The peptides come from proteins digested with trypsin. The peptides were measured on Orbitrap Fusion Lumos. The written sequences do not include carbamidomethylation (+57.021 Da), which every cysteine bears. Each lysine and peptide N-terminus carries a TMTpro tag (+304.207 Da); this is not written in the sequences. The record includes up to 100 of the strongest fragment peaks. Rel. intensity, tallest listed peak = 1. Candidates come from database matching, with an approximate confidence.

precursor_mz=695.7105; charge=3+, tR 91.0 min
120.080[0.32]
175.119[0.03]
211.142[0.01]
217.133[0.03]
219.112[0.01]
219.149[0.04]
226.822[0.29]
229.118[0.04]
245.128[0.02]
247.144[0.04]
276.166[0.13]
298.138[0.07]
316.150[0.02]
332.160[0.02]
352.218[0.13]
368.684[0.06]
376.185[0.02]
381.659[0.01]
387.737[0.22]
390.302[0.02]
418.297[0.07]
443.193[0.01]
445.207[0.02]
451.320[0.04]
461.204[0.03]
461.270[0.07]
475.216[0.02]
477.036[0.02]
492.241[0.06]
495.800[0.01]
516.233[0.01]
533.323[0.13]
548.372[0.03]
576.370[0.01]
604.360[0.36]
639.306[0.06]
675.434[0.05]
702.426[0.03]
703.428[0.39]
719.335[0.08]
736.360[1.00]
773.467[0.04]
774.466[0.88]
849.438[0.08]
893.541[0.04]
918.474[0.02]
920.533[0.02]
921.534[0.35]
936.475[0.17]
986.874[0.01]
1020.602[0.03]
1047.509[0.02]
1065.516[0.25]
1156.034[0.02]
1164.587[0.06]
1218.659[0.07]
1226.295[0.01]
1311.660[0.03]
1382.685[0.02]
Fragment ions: [(175.119, "y1"), (276.166, "y2"), (492.241, "y4"), (639.306, "y5"), (736.360, "y6"), (368.684, "y6++"), (849.438, "y7"), (936.475, "y8"), (1065.516, "y9"), (1164.587, "y10"), (1311.660, "y11"), (1382.685, "y12"), (418.297, "b1"), (533.323, "b2"), (604.360, "b3"), (703.428, "b4"), (774.466, "b5"), (921.534, "b6"), (1020.602, "b7"), (475.216, "y4-NH3"), (719.335, "y6-NH3"), (1047.509, "y9-H2O"), (1218.659, "b9-H2O"), (390.302, "a1"), (576.370, "a3"), (675.434, "a4"), (893.541, "a6"), (211.142, "IP internal"), (217.133, "PF-CO internal"), (219.112, "AF internal"), (219.149, "FV-CO internal"), (229.118, "VE internal"), (245.128, "PF internal"), (247.144, "FV internal"), (298.138, "VES-H2O internal"), (316.150, "VES internal"), (332.160, "PFS internal"), (376.185, "FVE internal"), (461.204, "PFSE internal"), (120.080, "F immonium")]
ID: IDAVAFVESIPFSETR, very high
Formula: C89[13C]7H150N20[15N]2O29 | Monoisotopic mass: 2084.1115 Da | Explained intensity: 84% | Cleavages seen: 14 of 15 | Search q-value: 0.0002 | Precursor neutral mass: 2084.110 Da | Residues whose order the peaks leave open: S13-E14